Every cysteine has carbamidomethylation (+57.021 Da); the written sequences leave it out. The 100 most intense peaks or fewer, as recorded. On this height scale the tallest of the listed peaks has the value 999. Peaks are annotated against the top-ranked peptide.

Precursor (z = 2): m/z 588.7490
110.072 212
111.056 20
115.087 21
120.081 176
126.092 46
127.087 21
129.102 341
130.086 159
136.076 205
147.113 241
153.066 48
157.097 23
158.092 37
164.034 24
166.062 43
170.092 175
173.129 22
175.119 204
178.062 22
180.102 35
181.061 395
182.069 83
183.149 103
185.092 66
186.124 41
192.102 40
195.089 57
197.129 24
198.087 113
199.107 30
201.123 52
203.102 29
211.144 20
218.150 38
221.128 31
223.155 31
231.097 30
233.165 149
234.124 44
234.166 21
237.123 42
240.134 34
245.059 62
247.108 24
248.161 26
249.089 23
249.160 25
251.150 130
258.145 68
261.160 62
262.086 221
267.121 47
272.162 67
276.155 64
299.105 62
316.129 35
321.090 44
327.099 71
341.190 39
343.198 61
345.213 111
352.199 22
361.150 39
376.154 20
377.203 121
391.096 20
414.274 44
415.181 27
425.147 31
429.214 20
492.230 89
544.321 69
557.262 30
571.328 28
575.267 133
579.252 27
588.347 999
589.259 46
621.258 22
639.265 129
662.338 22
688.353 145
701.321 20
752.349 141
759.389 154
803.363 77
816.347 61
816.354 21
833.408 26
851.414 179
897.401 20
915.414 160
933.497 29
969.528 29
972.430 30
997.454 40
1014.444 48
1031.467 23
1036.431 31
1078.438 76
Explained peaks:
147.113 → y1 +K
276.155 → y2 +E
377.203 → y3 +T
492.230 → y4 +D
639.265 → y5 +M[Oxidation]
752.349 → y6 +L
915.414 → y7 +Y
262.086 → b2 +NM[Oxidation]
425.147 → b3 +Y
129.102 → y1-H2O
130.086 → y1-NH3
258.145 → y2-H2O
575.267 → y5-CH4SO
621.258 → y5-H2O
688.353 → y6-CH4SO
851.414 → y7-CH4SO
897.401 → y7-H2O
198.087 → b2-CH4SO
245.059 → b2-NH3
361.150 → b3-CH4SO
376.154 → internal LM[Oxidation]D
136.076 → immonium Y
Peptide matches:
  NM[Oxidation]YLM[Oxidation]DTEK 99%
Chemical formula: C48H77N11O19S2 | Observed mass: 1175.483 Da

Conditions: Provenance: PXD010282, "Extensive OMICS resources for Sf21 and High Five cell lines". The study covers Spodoptera frugiperda and Trichoplusia ni. Sample conditions: strain: Sf21; material: cells; extract: tryptic peptides, high pH reversed-phase prefractionated; method: MaxQuant Andromeda peak list, HCD FTMS. The peptides come from proteins digested with trypsin. Fragments with a clear isotope pattern were recalculated as singly charged ions.